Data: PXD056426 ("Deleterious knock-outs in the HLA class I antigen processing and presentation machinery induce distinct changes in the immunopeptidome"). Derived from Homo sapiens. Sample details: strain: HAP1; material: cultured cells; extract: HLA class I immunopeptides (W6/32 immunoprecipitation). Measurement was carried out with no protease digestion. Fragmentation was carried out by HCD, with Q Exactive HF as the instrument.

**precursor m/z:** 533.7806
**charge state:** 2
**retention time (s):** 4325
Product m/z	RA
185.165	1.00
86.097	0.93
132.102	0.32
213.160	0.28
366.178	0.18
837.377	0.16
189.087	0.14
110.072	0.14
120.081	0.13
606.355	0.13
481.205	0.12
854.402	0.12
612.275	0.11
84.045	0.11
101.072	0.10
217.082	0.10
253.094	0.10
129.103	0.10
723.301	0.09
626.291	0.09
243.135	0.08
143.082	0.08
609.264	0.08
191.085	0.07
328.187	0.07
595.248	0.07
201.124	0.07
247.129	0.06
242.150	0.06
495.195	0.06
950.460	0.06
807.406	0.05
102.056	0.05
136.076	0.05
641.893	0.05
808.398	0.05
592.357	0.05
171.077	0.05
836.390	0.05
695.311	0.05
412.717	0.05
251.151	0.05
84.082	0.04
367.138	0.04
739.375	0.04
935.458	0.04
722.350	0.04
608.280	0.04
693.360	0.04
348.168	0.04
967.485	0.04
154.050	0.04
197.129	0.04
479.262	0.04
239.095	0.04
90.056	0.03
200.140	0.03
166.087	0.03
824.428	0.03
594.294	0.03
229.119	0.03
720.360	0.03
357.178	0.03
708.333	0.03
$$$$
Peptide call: VLDIHDNQL (70%); VLDLHDNQL (30%)
Peak labels (top candidate):
- imm. Q-NH3, 84.045
- imm. L/I, 86.097
- imm. Q, 101.072
- imm. H, 110.072
- y_1, 132.102
- a_2, 185.165
- LD-CO internal, 201.124
- b_2, 213.160
- LD internal, 229.119
- y_2-H2O, 242.150
- y_2-NH3, 243.135
- IH internal, 251.151
- HD internal, 253.094
- b_3, 328.187
- y_3-NH3, 357.178
- DIH internal, 366.178
- HDN internal, 367.138
- LDIH internal, 479.262
- DIHD internal, 481.205
- HDNQ internal, 495.195
- y_5-H2O, 608.280
- y_5-NH3, 609.264
- y_5, 626.291
- b_6, 693.360
- y_6-NH3, 722.350
- y_6, 739.375
- b_7, 807.406
- y_7-H2O, 836.390
- y_7-NH3, 837.377
- y_7, 854.402
- b_8, 935.458
- y_8-NH3, 950.460
- y_8, 967.485